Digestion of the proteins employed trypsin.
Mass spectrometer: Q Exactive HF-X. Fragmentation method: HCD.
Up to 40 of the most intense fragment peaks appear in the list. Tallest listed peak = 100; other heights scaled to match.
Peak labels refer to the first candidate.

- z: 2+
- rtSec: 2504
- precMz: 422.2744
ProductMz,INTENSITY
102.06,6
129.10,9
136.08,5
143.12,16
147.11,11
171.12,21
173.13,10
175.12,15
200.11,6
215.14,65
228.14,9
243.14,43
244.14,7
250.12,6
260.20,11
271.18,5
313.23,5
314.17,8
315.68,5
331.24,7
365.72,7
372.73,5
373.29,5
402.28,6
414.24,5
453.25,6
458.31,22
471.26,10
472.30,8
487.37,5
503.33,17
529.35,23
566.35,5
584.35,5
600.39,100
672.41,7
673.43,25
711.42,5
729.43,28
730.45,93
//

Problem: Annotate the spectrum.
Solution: y1 +K (147.11); y2 +L (260.20); y3 +A (331.24); y4 +A (402.28); y5 +T (503.33); y7 +GI (673.43); y8 +G (730.45); b2 +IG (171.12); b3 +G (228.14); b7 (584.35); y1-H2O (129.10); y3-H2O (313.23); a2 (143.12)

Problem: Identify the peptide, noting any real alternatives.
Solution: IGGITAALK - 99%

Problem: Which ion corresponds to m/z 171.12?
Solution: The peak at m/z 171.12 is b2: the first 2 residues (IG), charge 1+.

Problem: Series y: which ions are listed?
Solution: y1, y2, y3, y4, y5, y7 and y8.

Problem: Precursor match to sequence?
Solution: The error is +13.8 ppm, given a calculated m/z of 422.2686.

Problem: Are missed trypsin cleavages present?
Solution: None present.